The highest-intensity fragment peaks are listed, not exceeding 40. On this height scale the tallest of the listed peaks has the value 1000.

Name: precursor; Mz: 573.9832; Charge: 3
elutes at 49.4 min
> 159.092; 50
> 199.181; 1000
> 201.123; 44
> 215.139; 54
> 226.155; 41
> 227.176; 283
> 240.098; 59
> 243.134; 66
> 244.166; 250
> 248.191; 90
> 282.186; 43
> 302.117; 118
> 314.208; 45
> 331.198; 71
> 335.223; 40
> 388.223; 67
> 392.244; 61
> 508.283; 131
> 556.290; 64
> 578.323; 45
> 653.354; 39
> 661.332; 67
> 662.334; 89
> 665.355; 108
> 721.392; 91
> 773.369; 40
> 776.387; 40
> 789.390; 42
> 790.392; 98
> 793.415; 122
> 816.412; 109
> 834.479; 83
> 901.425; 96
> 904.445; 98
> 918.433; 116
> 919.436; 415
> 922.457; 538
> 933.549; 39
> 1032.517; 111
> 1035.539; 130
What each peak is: 282.186 [y2]; 508.283 [y4]; 721.392 [y6]; 834.479 [y7]; 933.549 [y8]
Shortlist: {"STQAATQVVLNVPETR[Label:13C(6)]": "more likely than not, 75%"}

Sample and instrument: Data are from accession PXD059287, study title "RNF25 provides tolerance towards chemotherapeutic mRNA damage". Taxon: Homo sapiens. The sample: strain: HAP1; material: cells; dose: 5 µM; time: 4 hours; extract: diGly (ubiquitin remnant) peptide enrichment. Proteins were cut into peptides with trypsin. Fragmentation by HCD; spectra measured on Q Exactive Plus.